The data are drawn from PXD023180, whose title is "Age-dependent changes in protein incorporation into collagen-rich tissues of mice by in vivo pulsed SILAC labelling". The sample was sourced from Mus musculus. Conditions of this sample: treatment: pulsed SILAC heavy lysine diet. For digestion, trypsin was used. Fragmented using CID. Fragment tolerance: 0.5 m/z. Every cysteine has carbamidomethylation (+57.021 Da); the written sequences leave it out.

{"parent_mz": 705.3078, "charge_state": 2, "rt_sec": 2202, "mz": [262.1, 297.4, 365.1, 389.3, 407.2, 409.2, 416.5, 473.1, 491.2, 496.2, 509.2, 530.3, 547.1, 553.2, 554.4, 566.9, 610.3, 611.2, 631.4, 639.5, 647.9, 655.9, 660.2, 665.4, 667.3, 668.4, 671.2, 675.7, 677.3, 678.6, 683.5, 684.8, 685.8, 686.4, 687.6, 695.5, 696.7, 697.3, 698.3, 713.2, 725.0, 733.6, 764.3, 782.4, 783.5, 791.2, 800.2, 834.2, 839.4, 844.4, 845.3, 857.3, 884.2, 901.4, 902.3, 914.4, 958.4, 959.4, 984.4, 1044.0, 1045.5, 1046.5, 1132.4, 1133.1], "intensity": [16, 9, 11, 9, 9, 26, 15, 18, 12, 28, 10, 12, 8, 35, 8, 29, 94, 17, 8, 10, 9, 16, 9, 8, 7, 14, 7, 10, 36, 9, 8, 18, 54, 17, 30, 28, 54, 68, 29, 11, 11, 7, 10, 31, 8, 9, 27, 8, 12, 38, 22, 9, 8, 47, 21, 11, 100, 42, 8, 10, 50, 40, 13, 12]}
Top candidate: GGYSSGGFSGGSFSR
Confidence: almost certain
Mods: none | Share of listed intensity explained: 68% | Backbone bonds with an ion: 11 of 14 | Protein match: Keratin, type I cytoskeletal 10 (Krt10, P02535) | Protein positions: 37-51 | Protein's organism: Mus musculus | Specificity: one end was not made by the enzyme | Order taken from the database: G1-Y3, S14-R15
Matched peaks: 262.1 y2 | 365.1 b4 | 409.2 y3 | 491.2 b6-H2O | 496.2 y4 | 509.2 b6 | 553.2 y5 | 554.4 y5 isotope | 566.9 y12++ | 610.3 y6 | 611.2 y6 isotope | 696.7 prec-H2O++ | 697.3 y7 | 698.3 y7 isotope | 713.2 b8 | 782.4 b9-H2O | 783.5 b9-H2O isotope | 800.2 b9 | 839.4 b10-H2O | 844.4 y8 | 845.3 y8 isotope | 857.3 b10 | 884.2 y9-NH3 | 901.4 y9 | 902.3 y9 isotope | 914.4 b11 | 958.4 y10 | 959.4 y10 isotope | 984.4 b12-NH3 | 1045.5 y11 | 1046.5 y11 isotope | 1132.4 y12